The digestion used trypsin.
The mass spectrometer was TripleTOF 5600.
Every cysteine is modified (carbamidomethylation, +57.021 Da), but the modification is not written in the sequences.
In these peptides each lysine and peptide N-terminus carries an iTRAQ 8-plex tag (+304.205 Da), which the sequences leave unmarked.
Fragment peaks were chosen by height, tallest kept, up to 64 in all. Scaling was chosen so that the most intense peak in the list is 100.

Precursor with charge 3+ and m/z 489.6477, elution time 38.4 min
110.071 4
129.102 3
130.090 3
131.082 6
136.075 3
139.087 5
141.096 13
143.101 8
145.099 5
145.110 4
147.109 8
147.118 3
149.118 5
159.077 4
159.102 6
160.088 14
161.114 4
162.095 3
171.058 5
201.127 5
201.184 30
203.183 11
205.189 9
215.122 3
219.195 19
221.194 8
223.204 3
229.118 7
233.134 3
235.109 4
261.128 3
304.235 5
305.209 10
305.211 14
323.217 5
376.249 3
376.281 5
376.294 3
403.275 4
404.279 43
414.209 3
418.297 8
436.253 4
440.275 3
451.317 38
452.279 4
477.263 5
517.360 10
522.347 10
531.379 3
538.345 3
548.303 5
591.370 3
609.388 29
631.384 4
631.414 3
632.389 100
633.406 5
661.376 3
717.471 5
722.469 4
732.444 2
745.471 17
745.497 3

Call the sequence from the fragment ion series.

The precursor ion at m/z 489.6477 carries charge 3+, so its neutral mass is 1465.921 Da.

y ions read from the C-terminal end; the starting point is water plus a proton (19.018):
y1 451.317: +432.299 = K(+304.21)
y2 522.347: +71.030 = A
y3 609.388: +87.041 = S
y4 722.469: +113.081 = L/I
The last y ion falls 744.46 short of MH+, which corresponds to an unread stretch

Reading from the N-terminal end, the b series starts at a proton (1.007):
b1 404.279: +403.272 = V with the terminal +304.21
b2 517.360: +113.081 = L/I
b3 632.389: +115.029 = D
b4 745.471: +113.082 = L/I

The spectrum matches VIDIISAK, whose calculated mass is 1465.933 Da. Telling L from I takes more than these masses.

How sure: 99%
Ion assignments: 131.082 SA-28 internal, 159.077 SA internal, 229.118 ID internal, 305.211 cleaved tag, 376.281 a(1), 404.279 b(1), 451.317 y(1), 517.360 b(2), 522.347 y(2), 591.370 y(3)-18, 609.388 y(3), 632.389 b(3), 722.469 y(4), 745.471 b(4)